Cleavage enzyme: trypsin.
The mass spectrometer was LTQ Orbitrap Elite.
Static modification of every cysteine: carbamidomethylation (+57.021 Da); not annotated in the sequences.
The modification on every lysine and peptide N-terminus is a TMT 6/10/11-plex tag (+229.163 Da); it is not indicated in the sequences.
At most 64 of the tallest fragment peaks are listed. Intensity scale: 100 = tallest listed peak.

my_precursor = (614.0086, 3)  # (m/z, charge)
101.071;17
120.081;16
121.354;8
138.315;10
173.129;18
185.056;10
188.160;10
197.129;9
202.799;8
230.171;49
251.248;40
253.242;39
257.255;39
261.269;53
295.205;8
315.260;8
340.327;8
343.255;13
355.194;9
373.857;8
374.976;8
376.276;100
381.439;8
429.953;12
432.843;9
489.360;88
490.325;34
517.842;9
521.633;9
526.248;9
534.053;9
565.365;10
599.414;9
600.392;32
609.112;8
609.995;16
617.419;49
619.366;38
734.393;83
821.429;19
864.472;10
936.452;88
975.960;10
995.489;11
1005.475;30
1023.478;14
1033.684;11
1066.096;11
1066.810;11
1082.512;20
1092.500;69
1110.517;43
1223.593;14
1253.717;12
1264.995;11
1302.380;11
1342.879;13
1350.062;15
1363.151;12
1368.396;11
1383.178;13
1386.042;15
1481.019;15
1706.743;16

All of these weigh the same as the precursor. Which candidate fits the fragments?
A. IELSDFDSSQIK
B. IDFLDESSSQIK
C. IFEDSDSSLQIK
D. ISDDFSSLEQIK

C; IFEDSDSSLQIK.

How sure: almost certain, 99%
Annotated peaks:
ion	m/z
immonium Q	101.071
immonium F	120.081
cleaved tag	230.171
a(1)+	315.260
b(1)+	343.255
y(1)+	376.276
y(2)+	489.360
b(2)+	490.325
y(3)-NH3+	600.392
y(3)+	617.419
b(3)+	619.366
b(4)+	734.393
b(5)+	821.429
b(6)+	936.452
a(7)+	995.489
b(7)-H2O+	1005.475
b(7)+	1023.478
b(8)-H2O+	1092.500
b(8)+	1110.517
b(9)+	1223.593